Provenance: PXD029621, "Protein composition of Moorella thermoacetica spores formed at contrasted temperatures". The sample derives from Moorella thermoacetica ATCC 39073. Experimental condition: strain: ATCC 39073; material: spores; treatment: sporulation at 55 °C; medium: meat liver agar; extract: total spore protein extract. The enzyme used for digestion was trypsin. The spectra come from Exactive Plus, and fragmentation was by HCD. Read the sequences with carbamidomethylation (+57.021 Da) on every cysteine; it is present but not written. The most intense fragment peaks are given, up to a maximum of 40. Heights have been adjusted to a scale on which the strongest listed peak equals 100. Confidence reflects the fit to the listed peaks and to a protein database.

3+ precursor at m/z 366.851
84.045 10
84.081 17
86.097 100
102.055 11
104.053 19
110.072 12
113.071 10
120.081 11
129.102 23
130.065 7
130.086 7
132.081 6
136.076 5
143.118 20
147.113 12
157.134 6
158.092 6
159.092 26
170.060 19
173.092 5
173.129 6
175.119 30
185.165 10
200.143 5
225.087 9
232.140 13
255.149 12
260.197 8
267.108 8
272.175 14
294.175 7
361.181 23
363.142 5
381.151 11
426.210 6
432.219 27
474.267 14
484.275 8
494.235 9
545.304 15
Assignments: [(175.119, "y1 +R"), (361.181, "y3 +GE"), (474.267, "y4 +I"), (267.108, "b2 +EH"), (381.151, "b3 +N"), (494.235, "b4 +L"), (158.092, "y1-NH3"), (363.142, "b3-H2O"), (102.055, "a1"), (84.045, "E-H2O immonium"), (86.097, "L/I immonium"), (104.053, "M immonium"), (110.072, "H immonium")]
ID: EHNLMIGER - confident
PTMs: none; Backbone bonds with an ion: 6 of 8; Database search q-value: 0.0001; Neutral mass: 1097.531 Da; Order not fixed by the main ion series: E1-H2, G7-E8